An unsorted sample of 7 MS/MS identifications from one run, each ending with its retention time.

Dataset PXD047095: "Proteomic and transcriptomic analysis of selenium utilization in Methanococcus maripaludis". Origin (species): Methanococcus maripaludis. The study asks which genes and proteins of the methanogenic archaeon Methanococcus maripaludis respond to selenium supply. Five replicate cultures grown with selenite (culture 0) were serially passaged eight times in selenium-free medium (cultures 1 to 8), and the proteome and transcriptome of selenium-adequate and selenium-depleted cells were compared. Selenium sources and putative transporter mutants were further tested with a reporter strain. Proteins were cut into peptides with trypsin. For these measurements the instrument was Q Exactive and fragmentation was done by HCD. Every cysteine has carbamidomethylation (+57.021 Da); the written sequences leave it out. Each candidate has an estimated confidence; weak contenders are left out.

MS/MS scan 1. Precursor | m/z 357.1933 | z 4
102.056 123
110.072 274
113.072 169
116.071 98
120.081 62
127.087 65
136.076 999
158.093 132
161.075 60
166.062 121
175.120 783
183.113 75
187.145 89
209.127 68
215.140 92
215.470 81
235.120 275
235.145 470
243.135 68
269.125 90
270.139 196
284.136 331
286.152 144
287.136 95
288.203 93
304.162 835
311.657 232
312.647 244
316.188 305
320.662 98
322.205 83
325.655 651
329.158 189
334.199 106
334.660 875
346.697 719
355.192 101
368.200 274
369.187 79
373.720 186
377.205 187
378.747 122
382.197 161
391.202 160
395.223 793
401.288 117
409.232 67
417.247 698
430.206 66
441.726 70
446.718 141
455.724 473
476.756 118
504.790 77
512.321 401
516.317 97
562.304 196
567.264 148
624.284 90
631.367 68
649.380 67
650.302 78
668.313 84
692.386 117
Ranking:
#1 RGDTHTIEVLER (99%)
Fragment ions:
334.660  b6++
304.162  y2
175.120  y1
417.247  y3
325.655  b6-H2O++
455.724  b8++
284.136  b5++
110.072  immonium H
329.158  b3
382.197  b7-H2O++
391.202  b7++
567.264  b5
286.152  y2-H2O
446.718  b8-H2O++
158.093  y1-NH3
102.056  immonium E
516.317  y4
287.136  y2-NH3
215.140  internal TI
187.145  internal TI-CO
668.313  b6
650.302  b6-H2O
243.135  internal IE
209.127  y3++
430.206  b4
RT (min): 36.2

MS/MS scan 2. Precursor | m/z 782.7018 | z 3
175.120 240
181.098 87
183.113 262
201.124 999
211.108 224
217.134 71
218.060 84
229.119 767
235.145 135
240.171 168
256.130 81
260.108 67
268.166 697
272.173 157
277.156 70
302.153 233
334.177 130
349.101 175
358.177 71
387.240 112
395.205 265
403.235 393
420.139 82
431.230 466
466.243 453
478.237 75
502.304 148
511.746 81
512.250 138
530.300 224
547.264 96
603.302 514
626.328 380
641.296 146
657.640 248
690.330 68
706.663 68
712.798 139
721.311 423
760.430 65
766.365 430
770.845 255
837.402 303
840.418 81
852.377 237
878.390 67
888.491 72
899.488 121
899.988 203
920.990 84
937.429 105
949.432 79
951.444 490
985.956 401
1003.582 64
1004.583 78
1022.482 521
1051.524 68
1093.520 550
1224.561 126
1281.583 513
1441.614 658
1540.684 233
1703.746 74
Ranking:
#1 EVFPGLYVCGMAANAYHAGYR (99%)
Fragment ions:
201.124  a2
229.119  b2
268.166  internal PGL
1441.614  y13
1093.520  y10
1022.482  y9
603.302  y5
1281.583  y12
951.444  y8
431.230  internal PGLY
466.243  y4
766.365  y6
721.311  y13++
985.956  y18++
837.402  y7
395.205  y3
770.845  y14++
657.640  y18+++
175.120  y1
852.377  y15++
1540.684  y14
302.153  y5++
211.108  b2-H2O
530.300  internal PGLYV
349.101  internal CGM
641.296  y12++
712.798  y13-NH3++
512.250  b5-H2O
334.177  internal GLY
1224.561  y11
937.429  y17++
547.264  y10++
218.060  internal CG
420.139  internal CGMA
511.746  y9++
1703.746  y15
358.177  b3-H2O
277.156  internal LY
690.330  internal PGLYVC
706.663  y19+++
260.108  internal VC
RT (min): 84.7

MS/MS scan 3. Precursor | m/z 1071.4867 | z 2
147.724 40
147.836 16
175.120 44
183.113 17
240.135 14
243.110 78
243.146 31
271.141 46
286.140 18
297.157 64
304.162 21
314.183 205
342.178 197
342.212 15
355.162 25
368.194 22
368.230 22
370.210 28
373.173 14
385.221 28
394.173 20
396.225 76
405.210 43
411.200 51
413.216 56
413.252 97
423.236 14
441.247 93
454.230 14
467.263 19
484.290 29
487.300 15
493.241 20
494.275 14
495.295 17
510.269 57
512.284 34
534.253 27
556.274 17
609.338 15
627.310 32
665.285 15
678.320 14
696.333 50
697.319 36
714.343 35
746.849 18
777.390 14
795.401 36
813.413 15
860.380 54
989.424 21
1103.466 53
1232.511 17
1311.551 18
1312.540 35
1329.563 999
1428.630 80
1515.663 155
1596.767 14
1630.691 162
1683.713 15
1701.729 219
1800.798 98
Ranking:
#1 AGGGVVADSVPENEYYETER (99%)
Fragment ions:
1329.563  y10
1701.729  y14
314.183  a5
342.178  b5
1630.691  y13
1515.663  y12
1800.798  y15
413.252  a6
441.247  b6
1428.630  y11
243.110  b4
860.380  y6
1103.466  y8
696.333  b9-H2O
271.141  internal GGGV
175.120  y1
405.210  y3
697.319  y5
795.401  b10-H2O
1312.540  y10-NH3
714.343  b9
512.284  b7
627.310  b8
484.290  a7
534.253  y4
304.162  y2
989.424  y7
1311.551  y10-H2O
286.140  internal VAD
1232.511  y9
1683.713  y14-H2O
665.285  y10++
813.413  b10
494.275  b7-H2O
373.173  internal VADS
423.236  b6-H2O
RT (min): 54.5

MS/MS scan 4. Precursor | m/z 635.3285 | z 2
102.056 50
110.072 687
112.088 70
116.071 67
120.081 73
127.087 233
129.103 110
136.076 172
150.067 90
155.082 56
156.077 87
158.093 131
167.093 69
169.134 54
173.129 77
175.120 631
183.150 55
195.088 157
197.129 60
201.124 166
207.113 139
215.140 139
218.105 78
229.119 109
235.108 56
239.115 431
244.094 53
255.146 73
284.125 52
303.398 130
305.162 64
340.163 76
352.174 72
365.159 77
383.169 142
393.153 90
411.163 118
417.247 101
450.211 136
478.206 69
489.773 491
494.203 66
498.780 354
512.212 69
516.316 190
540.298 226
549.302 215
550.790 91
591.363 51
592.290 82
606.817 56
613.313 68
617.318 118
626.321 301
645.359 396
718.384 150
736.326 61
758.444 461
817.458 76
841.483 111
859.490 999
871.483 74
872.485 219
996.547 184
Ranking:
#1 GDTHTIEVLER (99%)
Fragment ions:
859.490  y7
110.072  immonium H
175.120  y1
489.773  y8-H2O++
758.444  y6
239.115  internal TH
645.359  y5
498.780  y8++
626.321  precursor-H2O++
540.298  y9-H2O++
549.302  y9++
516.316  y4
996.547  y8
201.124  internal EV-CO
383.169  a4
215.140  internal TI
158.093  y1-NH3
411.163  b4
841.483  y7-H2O
229.119  internal EV
417.247  y3
393.153  b4-H2O
340.163  internal THT
112.088  immonium R-NH3
512.212  b5
494.203  b5-H2O
736.326  b7-H2O
197.129  internal TI-H2O
606.817  y10++
102.056  immonium E
RT (min): 44.6

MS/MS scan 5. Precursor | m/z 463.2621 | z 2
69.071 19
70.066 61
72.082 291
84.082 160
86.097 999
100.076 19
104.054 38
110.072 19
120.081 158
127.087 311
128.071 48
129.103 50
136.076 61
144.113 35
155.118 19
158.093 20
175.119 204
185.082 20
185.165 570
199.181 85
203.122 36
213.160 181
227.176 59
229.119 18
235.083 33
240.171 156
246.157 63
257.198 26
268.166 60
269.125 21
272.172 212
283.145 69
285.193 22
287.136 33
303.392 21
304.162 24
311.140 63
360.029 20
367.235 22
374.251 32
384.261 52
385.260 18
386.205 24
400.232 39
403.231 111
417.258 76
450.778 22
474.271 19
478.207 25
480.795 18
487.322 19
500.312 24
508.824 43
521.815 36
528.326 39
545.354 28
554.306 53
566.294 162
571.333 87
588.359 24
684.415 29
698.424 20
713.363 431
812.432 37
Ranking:
#1 LVFYVER (99%)
Fragment ions:
86.097  immonium L/I
185.165  a2
713.363  y5
72.082  immonium V
175.119  y1
213.160  b2
566.294  y4
120.081  immonium F
403.231  y3
283.145  internal FY-CO
311.140  internal FY
136.076  immonium Y
812.432  y6
287.136  y2-NH3
304.162  y2
386.205  y3-NH3
158.093  y1-NH3
229.119  internal VE
RT (min): 56.3

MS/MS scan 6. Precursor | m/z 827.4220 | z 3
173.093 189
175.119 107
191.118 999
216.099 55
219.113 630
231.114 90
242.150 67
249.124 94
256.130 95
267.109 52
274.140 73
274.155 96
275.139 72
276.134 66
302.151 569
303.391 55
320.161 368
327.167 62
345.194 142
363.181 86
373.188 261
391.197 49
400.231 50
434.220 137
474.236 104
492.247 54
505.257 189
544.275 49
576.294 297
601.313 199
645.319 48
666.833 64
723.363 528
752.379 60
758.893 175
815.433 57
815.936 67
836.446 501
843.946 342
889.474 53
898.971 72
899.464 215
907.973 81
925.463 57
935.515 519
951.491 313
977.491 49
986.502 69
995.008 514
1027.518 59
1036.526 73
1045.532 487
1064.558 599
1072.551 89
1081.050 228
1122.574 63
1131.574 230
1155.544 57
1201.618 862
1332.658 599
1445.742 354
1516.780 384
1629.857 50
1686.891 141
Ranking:
#1 AFTATSSQGLALMHEVLFAAAGMR (99%)
Fragment ions:
191.118  a2
1201.618  y11
219.113  b2
1064.558  y10
1332.658  y12
302.151  b3-H2O
723.363  y7
935.515  y9
995.008  y19++
836.446  y8
1045.532  y20++
1516.780  y14
320.161  b3
1445.742  y13
843.946  y16++
951.491  y18++
576.294  y6
373.188  b4-H2O
1131.574  y22++
1081.050  y21++
899.464  y17-NH3++
601.313  y11++
505.257  y5
173.093  internal TA
758.893  y14++
1686.891  y16
434.220  y4
175.119  y1
474.236  b5-H2O
256.130  internal TAT-H2O
249.124  internal FT
231.114  internal FT-H2O
363.181  y3
907.973  y17++
274.140  internal TAT
1036.526  y20-H2O++
898.971  y17-H2O++
986.502  y19-NH3++
242.150  internal GLA
815.936  y15++ iso1
666.833  y12++
1122.574  y22-H2O++
815.433  y15++
216.099  internal SQ
492.247  b5
267.109  internal HE
1629.857  y15
391.197  b4
RT (min): 124.0

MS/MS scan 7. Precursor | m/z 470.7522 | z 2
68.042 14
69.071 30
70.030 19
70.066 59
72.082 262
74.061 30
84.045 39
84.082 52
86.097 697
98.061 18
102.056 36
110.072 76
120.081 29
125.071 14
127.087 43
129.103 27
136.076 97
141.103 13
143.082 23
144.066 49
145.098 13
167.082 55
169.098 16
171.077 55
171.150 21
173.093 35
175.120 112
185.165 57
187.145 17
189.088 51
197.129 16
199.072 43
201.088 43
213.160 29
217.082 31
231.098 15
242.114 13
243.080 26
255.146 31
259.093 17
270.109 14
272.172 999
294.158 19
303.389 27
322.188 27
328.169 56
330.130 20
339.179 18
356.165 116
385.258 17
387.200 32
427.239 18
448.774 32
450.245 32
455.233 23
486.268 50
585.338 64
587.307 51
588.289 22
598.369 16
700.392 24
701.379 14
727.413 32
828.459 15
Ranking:
#1 [Gln->pyro-Glu]-QMIVVDPR (99%)
Fragment ions:
272.172  y2
86.097  immonium L/I
72.082  immonium V
356.165  b3
175.120  y1
585.338  y5
70.066  immonium P
185.165  internal IV-CO
328.169  a3
486.268  y4
84.045  a1
387.200  y3
255.146  y2-NH3
213.160  internal IV
243.080  b2
455.233  b4
427.239  a4
RT (min): 60.7